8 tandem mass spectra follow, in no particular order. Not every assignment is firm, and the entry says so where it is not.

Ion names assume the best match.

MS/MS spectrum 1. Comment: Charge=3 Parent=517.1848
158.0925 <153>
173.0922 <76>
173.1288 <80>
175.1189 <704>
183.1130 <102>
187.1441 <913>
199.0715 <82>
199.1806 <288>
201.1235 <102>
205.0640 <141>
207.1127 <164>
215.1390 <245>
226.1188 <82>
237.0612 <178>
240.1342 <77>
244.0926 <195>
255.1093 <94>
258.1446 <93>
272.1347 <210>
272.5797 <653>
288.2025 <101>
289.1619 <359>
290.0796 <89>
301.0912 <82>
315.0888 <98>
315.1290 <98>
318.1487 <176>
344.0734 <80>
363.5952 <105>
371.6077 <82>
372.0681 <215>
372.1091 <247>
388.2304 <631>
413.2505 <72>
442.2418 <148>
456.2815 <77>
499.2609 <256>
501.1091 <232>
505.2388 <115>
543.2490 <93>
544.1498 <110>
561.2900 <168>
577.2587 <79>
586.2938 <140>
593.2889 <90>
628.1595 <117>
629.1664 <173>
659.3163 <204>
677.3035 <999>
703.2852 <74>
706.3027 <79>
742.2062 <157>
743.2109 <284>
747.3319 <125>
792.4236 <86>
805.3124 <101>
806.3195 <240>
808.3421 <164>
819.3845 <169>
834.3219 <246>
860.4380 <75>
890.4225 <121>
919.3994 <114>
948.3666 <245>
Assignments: 158.0925: y1-NH3, 175.1189: y1, 205.0640: b2, 272.1347: y2-NH3, 289.1619: y2, 318.1487: b3, 388.2304: y3, 499.2609: y4-H2O, 628.1595: b5, 677.3035: y5, 742.2062: b6, 808.3421: y6
Candidates:
1. M(ox)GIEQNMC(cam)EVNR with an iron(III) ion in place of three protons (+52.911 Da) (unlocalised), probability 90%

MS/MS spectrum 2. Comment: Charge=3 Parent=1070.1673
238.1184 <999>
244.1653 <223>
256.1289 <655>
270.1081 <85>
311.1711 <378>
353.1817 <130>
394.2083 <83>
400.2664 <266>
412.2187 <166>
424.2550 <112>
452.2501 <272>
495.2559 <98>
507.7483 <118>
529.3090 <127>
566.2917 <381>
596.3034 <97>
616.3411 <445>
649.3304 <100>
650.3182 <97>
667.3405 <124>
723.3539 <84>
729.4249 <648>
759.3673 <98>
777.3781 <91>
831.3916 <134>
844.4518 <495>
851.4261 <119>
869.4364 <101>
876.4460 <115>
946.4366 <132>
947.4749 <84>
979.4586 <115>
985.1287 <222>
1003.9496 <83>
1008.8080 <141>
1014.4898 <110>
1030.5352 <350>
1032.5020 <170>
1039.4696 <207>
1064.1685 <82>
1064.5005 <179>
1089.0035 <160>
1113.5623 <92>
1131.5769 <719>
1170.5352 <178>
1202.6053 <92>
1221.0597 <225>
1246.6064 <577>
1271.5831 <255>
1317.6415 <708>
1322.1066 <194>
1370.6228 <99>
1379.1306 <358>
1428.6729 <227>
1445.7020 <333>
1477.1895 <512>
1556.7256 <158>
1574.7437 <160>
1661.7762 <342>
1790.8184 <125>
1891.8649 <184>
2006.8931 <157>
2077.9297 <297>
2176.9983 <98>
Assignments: 238.1184: b3-H2O, 244.1653: y2, 256.1289: b3, 311.1711: internal PVN, 353.1817: b4, 400.2664: y3, 412.2187: internal PVNT, 424.2550: a5, 452.2501: b5, 529.3090: y4, 566.2917: b6, 616.3411: y5, 649.3304: b7-H2O, 650.3182: b7-NH3, 667.3405: b7, 723.3539: y12 2+, 729.4249: y6, 831.3916: y14 2+, 844.4518: y7, 851.4261: b9-H2O, 869.4364: b9, 946.4366: y16 2+, 985.1287: y26 3+, 1003.9496: y17 2+, 1008.8080: y27 3+, 1014.4898: b10-H2O, 1030.5352: y8, 1032.5020: b10, 1039.4696: y18 2+, 1064.1685: prec-H2O 3+, 1064.5005: prec-NH3 3+, 1089.0035: y19 2+, 1113.5623: b11-H2O, 1131.5769: b11, 1170.5352: y20 2+, 1202.6053: b12, 1221.0597: y21 2+, 1246.6064: y10, 1271.5831: y22 2+, 1317.6415: b13, 1322.1066: y23 2+, 1370.6228: y24-NH3 2+, 1379.1306: y24 2+, 1428.6729: y25 2+, 1445.7020: y12, 1477.1895: y26 2+, 1556.7256: y13-H2O, 1574.7437: y13, 1661.7762: y14, 1790.8184: y15, 1891.8649: b18, 2006.8931: y17, 2077.9297: b20, 2176.9983: y19
Candidates:
1. PSAPVNTTTYVADTESEQADTWDLSERPK, probability 99%

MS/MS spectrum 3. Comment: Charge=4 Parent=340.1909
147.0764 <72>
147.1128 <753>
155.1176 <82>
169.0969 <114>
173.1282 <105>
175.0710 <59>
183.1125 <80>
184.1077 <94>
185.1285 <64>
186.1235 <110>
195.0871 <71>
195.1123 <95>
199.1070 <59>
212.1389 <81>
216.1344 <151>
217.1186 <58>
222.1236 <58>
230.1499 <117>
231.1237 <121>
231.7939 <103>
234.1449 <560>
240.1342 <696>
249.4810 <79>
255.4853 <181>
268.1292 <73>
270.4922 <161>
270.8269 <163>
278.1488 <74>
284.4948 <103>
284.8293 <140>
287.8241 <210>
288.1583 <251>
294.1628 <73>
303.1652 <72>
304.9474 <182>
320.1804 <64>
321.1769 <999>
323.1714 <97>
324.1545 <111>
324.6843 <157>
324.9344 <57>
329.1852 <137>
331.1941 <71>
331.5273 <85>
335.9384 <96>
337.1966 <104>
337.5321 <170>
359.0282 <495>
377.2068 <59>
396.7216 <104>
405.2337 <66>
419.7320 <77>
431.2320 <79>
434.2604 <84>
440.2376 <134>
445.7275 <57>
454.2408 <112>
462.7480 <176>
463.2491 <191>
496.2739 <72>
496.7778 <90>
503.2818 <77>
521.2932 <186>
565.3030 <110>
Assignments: 147.1128: y1, 184.1077: b3 2+, 212.1389: b2-H2O, 216.1344: y2-H2O, 217.1186: y2-NH3, 230.1499: b2, 234.1449: y2, 303.1652: y3-H2O, 321.1769: y3, 335.9384: prec-NH3 4+, 434.2604: y4, 462.7480: b8 2+, 463.2491: b8 2+ M+1, 496.2739: y9 2+, 496.7778: y9 2+ M+1, 503.2818: y5-H2O, 521.2932: y5
Candidates:
1. TKHGEK(cam)VSLSSK, probability 55%
2. TKHGE(cam)KVSLSSK, probability 10%

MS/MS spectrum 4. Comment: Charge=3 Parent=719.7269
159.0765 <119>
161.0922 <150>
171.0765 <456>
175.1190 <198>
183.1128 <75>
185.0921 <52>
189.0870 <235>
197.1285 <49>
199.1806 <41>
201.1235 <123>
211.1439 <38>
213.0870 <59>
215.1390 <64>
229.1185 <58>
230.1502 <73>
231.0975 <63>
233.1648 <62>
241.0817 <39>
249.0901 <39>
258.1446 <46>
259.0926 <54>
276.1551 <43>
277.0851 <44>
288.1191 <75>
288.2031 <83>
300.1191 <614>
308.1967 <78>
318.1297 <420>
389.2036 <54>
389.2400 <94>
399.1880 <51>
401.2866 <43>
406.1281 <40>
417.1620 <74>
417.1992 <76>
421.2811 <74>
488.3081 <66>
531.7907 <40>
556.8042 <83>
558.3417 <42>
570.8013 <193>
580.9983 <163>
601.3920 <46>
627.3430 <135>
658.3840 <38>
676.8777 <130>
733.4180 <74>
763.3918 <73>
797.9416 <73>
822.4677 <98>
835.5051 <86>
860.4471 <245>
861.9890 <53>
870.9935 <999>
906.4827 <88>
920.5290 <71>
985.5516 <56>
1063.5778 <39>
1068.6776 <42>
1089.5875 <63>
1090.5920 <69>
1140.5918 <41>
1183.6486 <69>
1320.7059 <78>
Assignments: 161.0922: a2, 171.0765: b2-H2O, 189.0870: b2, 197.1285: internal VP, 201.1235: internal EV-CO, 211.1439: internal PI, 213.0870: internal TE-H2O, 229.1185: internal EV, 231.0975: internal TE, 258.1446: y2-H2O, 276.1551: y2, 300.1191: b3-H2O, 308.1967: internal PPI, 318.1297: b3, 389.2036: a4, 389.2400: y3, 399.1880: b4-H2O, 417.1992: b4, 421.2811: internal PPIL, 488.3081: y4, 558.3417: internal PPILH, 601.3920: y5, 822.4677: y14 2+, 835.5051: y7, 861.9890: y15-H2O 2+, 870.9935: y15 2+, 920.5290: y16 2+, 1183.6486: y10, 1320.7059: y11
Candidates:
1. STEVPPILHSNFPHLVLEK, probability 99%

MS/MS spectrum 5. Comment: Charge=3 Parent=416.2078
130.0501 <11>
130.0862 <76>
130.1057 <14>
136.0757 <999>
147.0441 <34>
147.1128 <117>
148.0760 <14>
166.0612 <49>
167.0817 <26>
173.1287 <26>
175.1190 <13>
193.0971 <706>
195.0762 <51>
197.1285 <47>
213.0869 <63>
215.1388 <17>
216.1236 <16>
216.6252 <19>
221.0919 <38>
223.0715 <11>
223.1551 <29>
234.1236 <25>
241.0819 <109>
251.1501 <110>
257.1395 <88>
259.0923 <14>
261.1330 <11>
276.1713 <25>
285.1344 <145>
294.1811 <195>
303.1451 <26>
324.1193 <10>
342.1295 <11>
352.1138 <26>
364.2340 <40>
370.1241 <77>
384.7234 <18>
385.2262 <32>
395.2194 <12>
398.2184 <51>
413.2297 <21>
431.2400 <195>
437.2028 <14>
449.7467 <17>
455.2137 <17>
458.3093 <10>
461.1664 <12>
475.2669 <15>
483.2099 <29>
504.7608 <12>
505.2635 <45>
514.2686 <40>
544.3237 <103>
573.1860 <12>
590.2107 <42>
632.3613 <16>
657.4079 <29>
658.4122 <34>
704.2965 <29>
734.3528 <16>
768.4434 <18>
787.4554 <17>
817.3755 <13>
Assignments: 130.0862: y1-NH3, 136.0757: imm(Y), 147.1128: y1, 193.0971: a2, 213.0869: internal EE(-h2o)-CO, 216.1236: y3 2+, 221.0919: b2, 223.0715: internal EE(-h2o)-H2O, 223.1551: internal IH-CO, 241.0819: internal EE(-h2o), 251.1501: internal IH, 257.1395: internal HF-CO, 259.0923: internal EE, 276.1713: y2-H2O, 285.1344: internal HF, 294.1811: y2, 352.1138: internal EEE(-h2o)-H2O, 364.2340: internal IIH, 370.1241: internal EEE(-h2o), 384.7234: y6 2+, 398.2184: internal IHF, 413.2297: y3-H2O, 431.2400: y3, 461.1664: b4-H2O, 475.2669: internal E(-h2o)IIH, 483.2099: internal EEE(-h2o)I, 504.7608: y8-H2O 2+, 544.3237: y4, 590.2107: b5, 657.4079: y5, 768.4434: y6
Candidates:
1. GYEEE(-h2o)IIHFK, probability 70%
2. GYE(-h2o)EEIIHFK, probability 10%
3. GYEE(-h2o)EIIHFK, probability 10%

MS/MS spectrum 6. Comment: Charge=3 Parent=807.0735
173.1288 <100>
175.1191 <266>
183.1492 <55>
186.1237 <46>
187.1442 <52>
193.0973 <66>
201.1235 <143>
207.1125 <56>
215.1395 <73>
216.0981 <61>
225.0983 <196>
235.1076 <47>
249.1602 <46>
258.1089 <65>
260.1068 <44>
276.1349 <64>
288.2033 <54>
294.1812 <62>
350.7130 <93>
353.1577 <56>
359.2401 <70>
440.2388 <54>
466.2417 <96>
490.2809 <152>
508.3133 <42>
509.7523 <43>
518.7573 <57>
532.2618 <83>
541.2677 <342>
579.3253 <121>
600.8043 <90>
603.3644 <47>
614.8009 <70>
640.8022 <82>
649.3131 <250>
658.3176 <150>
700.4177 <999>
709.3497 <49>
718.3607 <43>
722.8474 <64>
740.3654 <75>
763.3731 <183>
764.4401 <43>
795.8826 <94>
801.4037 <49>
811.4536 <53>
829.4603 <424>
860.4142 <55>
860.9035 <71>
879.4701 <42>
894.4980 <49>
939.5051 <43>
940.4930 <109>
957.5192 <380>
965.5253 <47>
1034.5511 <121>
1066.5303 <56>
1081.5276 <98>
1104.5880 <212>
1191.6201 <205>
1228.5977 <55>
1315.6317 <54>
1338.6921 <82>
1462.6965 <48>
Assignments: 175.1191: y1, 207.1125: internal FS-CO, 216.0981: internal SQ, 225.0983: b2, 235.1076: internal FS, 258.1089: internal QE, 276.1349: internal FQ, 288.2033: y2, 350.7130: y6 2+, 353.1577: b3, 359.2401: y3, 440.2388: b7 2+, 466.2417: b4, 490.2809: y4, 532.2618: b9-H2O 2+, 541.2677: b9 2+, 579.3253: b5, 603.3644: y5, 614.8009: b10 2+, 649.3131: b11-H2O 2+, 658.3176: b11 2+, 700.4177: y6, 718.3607: y12-H2O 2+, 722.8474: b12-H2O 2+, 764.4401: b6, 795.8826: b13 2+, 801.4037: prec-NH3 3+, 811.4536: y7-H2O, 829.4603: y7, 879.4701: b7, 939.5051: y8-H2O, 940.4930: y8-NH3, 957.5192: y8, 1081.5276: b9, 1104.5880: y9, 1191.6201: y10, 1228.5977: b10, 1315.6317: b11, 1338.6921: y11, 1462.6965: b12
Candidates:
1. HSQLLK(cam)DSDFSFQEPIMALR, probability 90%

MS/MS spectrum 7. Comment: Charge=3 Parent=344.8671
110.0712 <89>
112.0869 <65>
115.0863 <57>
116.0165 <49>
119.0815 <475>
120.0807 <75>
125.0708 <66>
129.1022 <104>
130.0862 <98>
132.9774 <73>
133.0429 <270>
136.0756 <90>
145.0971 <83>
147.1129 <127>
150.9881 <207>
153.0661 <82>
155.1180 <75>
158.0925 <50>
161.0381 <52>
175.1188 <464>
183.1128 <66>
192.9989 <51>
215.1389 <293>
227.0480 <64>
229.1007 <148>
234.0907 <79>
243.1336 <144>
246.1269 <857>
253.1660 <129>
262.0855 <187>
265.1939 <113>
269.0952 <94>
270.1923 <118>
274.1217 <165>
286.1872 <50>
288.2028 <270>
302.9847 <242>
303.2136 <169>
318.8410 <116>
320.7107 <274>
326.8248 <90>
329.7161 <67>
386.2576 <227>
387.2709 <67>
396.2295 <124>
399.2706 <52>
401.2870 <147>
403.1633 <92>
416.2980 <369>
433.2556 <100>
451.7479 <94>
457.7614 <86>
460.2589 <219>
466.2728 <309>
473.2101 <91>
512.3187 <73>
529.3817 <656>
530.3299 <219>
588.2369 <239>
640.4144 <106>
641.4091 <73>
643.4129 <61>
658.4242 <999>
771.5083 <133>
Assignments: 112.0869: imm(R-NH3), 129.1022: y1-H2O, 130.0862: y1-NH3, 133.0429: imm(C(cam)), 147.1129: y1, 234.0907: a2, 262.0855: b2, 265.1939: y4 2+, 286.1872: y2-NH3, 303.2136: y2, 320.7107: y5-H2O 2+, 329.7161: y5 2+, 386.2576: y6 2+, 399.2706: y3-NH3, 403.1633: internal C(cam)LE, 416.2980: y3, 457.7614: y7-NH3 2+, 466.2728: y7 2+, 512.3187: internal ELLR, 529.3817: y4, 640.4144: y5-H2O, 658.4242: y5, 771.5083: y6
Candidates:
1. TC(cam)LELLRK, probability 99%

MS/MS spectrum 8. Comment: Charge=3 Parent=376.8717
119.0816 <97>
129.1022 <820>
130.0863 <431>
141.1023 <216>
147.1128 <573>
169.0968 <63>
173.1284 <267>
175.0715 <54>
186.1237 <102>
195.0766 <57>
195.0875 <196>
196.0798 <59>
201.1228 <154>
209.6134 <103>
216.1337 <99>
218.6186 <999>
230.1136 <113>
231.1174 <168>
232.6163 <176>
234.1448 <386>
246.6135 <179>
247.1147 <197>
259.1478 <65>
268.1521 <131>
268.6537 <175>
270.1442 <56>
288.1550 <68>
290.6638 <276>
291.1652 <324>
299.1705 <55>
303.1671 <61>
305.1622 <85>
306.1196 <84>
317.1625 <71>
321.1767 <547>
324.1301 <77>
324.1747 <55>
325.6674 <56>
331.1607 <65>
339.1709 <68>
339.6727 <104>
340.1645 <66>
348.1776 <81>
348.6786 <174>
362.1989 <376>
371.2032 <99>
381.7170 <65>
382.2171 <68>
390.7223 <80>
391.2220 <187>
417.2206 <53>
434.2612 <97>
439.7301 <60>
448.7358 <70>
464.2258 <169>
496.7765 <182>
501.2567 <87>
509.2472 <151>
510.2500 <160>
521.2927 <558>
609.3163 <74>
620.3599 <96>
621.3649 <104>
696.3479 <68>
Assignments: 129.1022: y1-H2O, 130.0863: y1-NH3, 147.1128: y1, 195.0875: b2, 216.1337: y2-H2O, 234.1448: y2, 246.6135: b4-NH3 2+, 270.1442: internal SLS-H2O, 288.1550: internal SLS, 303.1671: y3-H2O, 306.1196: b3-H2O, 321.1767: y3, 324.1301: b3, 339.1709: b6-H2O 2+, 348.1776: b6 2+, 434.2612: y4, 509.2472: b4, 521.2927: y5, 620.3599: y6
Candidates:
1. HGEK(cam)VSLSSK, probability 75%

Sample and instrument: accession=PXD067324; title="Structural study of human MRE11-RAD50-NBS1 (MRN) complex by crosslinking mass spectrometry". The sample originates from Homo sapiens. Digestion was done with trypsin. The mass spectrometer was Orbitrap Exploris 480. The software merged each recognised isotope cluster into one peak at charge 1.